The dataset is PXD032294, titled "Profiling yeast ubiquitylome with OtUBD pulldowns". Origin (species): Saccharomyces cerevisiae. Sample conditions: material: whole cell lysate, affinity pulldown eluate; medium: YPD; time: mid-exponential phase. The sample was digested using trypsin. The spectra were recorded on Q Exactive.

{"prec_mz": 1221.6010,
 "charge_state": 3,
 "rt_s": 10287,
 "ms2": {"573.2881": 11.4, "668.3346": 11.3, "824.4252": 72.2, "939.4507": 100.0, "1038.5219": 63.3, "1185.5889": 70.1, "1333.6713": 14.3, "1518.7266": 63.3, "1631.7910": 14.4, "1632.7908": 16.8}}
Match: EKDTVAELQAQLDYLNAELGEFFVN(deam)GVATSFSR (0.90)
Chemical formula: C163H248N40O56
Theoretical neutral mass: 3661.7788 Da
Explained intensity: 97%
Cleavages seen: 8 of 32
Protein match: Fatty acid synthase subunit alpha (FAS2, P19097)
Protein positions: 364-396
Precursor neutral mass: 3661.781 Da
Peak annotations: y6 at 668.3346; y8 at 824.4252; y9 at 939.4507; y10 at 1038.5219; y11 at 1185.5889; y14 at 1518.7266; y15 at 1631.7910; b5 at 573.2881; y15 iso1 at 1632.7908